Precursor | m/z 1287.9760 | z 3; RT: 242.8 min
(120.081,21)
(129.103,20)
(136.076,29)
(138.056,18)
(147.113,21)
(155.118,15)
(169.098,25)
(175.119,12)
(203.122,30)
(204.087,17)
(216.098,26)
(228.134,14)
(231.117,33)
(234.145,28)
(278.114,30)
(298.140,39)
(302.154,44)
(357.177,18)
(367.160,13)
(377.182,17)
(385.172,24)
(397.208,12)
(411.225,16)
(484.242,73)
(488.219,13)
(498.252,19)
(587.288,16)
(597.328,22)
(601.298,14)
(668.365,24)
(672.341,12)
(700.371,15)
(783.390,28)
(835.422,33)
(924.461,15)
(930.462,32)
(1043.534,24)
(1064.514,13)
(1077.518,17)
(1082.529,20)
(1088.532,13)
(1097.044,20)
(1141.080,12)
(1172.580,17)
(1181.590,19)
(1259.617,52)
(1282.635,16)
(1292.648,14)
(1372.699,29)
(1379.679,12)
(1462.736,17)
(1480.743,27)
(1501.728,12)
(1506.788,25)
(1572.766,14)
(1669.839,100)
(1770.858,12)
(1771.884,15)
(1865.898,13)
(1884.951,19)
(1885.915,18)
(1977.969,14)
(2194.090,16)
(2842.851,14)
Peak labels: 147.113 is y1, 234.145 is y2, 397.208 is y3, 484.242 is y4, 597.328 is y5, 668.365 is y6, 783.390 is y7, 930.462 is y8, 1043.534 is y9, 1172.580 is y10, 1259.617 is y11, 1372.699 is y12, 1501.728 is y13, 1572.766 is y14, 1669.839 is y15, 835.422 is y15++, 1770.858 is y16, 1884.951 is y17, 231.117 is b2, 302.154 is b3, 587.288 is b6, 700.371 is b7, 1082.529 is b11, 1292.648 is b13, 1379.679 is b14, 1480.743 is b15, 1977.969 is b20, 1097.044 is b22++, 129.103 is y1-H2O, 1771.884 is y34-H2O++, 1064.514 is b11-H2O, 1462.736 is b15-H2O, 1088.532 is b22-NH3++, 203.122 is a2, 169.098 is internal PA, 216.098 is internal NT, 228.134 is internal IN, 298.140 is internal PAQ[Deamidated], 357.177 is internal EIN, 385.172 is internal PASE, 411.225 is internal PAQ[Deamidated]I, 498.252 is internal PASEI, 120.081 is imm(F), 136.076 is imm(Y)
Top candidate: VMAVDALASSHPLSTPASEINTPAQ[Deamidated]ISELFDAISYSK
How sure: 0.99
Modified residues: deamidation on Q25
Molecular formula: C170H269N41O59S
Monoisotopic mass: 3860.9030 Da
Precursor error: +0.8 ppm
Matched intensity: 77%
Bonds covered: 25 of 36
Source protein: Aminopeptidase N (ANPEP, P15144)
Protein positions: 443-479
Order not shown by the fragments: V1-M2, V4-A6, A8-H11, P12-L13, P16-I20

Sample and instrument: The sample was obtained from Homo sapiens. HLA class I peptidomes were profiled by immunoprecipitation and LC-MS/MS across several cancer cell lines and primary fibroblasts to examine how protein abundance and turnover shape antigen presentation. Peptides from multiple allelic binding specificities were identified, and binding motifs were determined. HLA class I complexes immunoaffinity purified from cells, peptides eluted; some samples SILAC labelled or SCX fractionated; LC-MS/MS on Q Exactive. Conditions of this sample: material: cells; extract: HLA class I bound peptides (immunoprecipitation); fraction: SCX fraction 2. Ion dissociation was performed by HCD.